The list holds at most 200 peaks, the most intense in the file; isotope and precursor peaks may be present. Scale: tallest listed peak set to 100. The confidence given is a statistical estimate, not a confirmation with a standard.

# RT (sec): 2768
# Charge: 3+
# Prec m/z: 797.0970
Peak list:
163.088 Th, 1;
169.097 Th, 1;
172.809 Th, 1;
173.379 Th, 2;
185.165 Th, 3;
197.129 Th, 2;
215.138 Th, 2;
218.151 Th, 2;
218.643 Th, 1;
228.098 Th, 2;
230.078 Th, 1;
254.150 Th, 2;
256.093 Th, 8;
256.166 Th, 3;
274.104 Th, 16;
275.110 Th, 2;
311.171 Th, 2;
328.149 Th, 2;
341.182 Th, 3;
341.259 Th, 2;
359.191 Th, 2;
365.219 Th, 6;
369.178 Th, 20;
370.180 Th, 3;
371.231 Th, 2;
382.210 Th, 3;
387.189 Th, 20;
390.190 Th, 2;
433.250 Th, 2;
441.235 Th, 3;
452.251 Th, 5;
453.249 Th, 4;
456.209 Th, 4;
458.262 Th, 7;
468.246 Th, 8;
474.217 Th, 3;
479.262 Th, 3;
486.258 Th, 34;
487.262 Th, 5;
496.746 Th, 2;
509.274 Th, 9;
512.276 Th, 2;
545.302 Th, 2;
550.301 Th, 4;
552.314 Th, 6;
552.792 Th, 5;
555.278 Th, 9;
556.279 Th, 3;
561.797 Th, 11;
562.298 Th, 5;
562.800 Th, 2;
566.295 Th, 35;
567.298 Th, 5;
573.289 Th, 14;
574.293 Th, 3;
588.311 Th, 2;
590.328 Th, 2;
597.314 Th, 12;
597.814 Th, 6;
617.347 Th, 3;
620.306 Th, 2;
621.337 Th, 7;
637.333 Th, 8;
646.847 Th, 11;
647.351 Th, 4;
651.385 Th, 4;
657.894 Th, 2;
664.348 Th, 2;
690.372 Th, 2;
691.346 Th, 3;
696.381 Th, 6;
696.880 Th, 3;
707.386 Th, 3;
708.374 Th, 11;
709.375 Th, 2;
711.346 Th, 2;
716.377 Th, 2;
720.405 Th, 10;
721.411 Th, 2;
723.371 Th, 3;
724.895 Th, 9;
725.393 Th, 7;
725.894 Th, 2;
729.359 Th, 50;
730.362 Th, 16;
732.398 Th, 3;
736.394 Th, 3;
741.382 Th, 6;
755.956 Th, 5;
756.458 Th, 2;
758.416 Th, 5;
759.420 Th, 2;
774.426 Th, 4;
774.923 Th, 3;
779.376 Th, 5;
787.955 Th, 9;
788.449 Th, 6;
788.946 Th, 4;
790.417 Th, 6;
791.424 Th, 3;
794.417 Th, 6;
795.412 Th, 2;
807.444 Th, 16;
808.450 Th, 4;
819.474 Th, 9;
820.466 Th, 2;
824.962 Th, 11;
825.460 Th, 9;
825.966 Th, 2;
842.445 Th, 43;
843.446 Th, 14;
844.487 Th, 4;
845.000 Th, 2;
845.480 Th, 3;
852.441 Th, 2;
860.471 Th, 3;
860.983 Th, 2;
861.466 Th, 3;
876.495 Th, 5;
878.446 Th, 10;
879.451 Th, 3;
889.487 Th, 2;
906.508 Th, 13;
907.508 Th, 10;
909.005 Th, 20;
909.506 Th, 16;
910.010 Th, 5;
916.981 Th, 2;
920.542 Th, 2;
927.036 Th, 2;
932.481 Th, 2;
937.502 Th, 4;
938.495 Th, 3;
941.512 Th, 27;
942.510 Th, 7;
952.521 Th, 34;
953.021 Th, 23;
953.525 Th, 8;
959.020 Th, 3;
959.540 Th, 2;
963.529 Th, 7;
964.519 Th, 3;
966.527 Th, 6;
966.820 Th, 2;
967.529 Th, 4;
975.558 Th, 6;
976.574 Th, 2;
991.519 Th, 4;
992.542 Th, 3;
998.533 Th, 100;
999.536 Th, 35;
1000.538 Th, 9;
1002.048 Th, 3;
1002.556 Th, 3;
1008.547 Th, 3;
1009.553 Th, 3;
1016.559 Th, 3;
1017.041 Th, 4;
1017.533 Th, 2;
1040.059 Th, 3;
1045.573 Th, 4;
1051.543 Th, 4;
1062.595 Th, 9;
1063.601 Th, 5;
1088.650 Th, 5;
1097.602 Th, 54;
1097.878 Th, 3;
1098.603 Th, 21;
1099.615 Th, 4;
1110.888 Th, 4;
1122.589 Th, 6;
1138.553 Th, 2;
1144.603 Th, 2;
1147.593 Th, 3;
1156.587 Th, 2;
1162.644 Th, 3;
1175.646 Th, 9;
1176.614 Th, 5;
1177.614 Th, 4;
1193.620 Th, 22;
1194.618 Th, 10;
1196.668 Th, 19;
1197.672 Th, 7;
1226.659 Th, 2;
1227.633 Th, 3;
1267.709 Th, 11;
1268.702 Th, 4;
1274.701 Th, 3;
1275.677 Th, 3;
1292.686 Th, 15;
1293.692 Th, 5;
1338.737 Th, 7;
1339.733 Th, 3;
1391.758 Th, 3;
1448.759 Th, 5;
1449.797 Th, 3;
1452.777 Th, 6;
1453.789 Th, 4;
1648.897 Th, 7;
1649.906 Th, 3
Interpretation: DGTLVSPAPVNAAVVGVIYGGSFAK
Certainty: 0.99
Mods: none
Chemical formula: C109H173N27O33
Theoretical neutral mass: 2388.2689 Da
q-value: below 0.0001
Source protein: NMT1/THI5 like protein (FEAC_16880, A0A0D8FTJ8)
Protein positions: 219-243
Measured neutral mass: 2388.269 Da
Peak annotations: 998.53 -> y10, 1097.60 -> y11, 729.36 -> y7, 842.45 -> y8, 999.54 -> y10 M+1, 566.30 -> y6, 952.52 -> y20^2+, 486.26 -> b5, 941.51 -> y9, 953.02 -> y20^2+ M+1, 1193.62 -> b13, 1098.60 -> y11 M+1, 387.19 -> b4, 909.01 -> y19^2+, 369.18 -> b4-H2O, 1196.67 -> y12, 730.36 -> y7 M+1, 909.51 -> a10, 274.10 -> b3, 1292.69 -> b14, 843.45 -> y8 M+1, 573.29 -> b6, 824.96 -> y17^2+, 1267.71 -> y13, 1194.62 -> b13 M+1, 555.28 -> b6-H2O, 509.27 -> y5, 825.46 -> y17^2+ M+1, 1000.54 -> y10 M+2, 468.25 -> b5-H2O, 256.09 -> b3-H2O, 953.53 -> y20^2+ M+2, 1197.67 -> y12 M+1, 942.51 -> y9 M+1, 1338.74 -> y14, 1648.90 -> y17, 458.26 -> a5, 552.31 -> PVNAAV internal, 1452.78 -> y15, 1122.59 -> b12, 741.38 -> b8, 365.22 -> y3, 1293.69 -> b14 M+1, 567.30 -> y6 M+1, 452.25 -> y4, 487.26 -> b5 M+1, 1268.70 -> y13 M+1, 1099.62 -> y11 M+2, 550.30 -> PAPVNA internal, 453.25 -> PVNAA internal, 1051.54 -> b11, 1453.79 -> y15 M+1, 937.50 -> b10, 382.21 -> APVN internal, 1339.73 -> y14 M+1, 256.17 -> VVG internal, 723.37 -> b8-H2O, 1002.05 -> y21^2+, 556.28 -> b6-H2O M+1, 1649.91 -> y17 M+1, 860.47 -> y18^2+, 370.18 -> b4-H2O M+1, 1391.76 -> b15, 1002.56 -> y21^2+ M+1, 574.29 -> b6 M+1, 479.26 -> PAPVN internal, 825.97 -> y17^2+ M+2, 218.15 -> y2, 711.35 -> y7-H2O, 197.13 -> PV internal, 311.17 -> PVN internal, 590.33 -> y12-NH3^2+, 371.23 -> GTLV internal, 359.19 -> a4, 215.14 -> TL internal, 275.11 -> b3 M+1, 169.10 -> PA internal

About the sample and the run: Material from Ferrimicrobium acidiphilum DSM 19497 was analysed. Sample conditions: strain: DSM 19497; material: cells. For digestion, trypsin was used. Mass spectrometer Orbitrap Fusion, fragmentation HCD.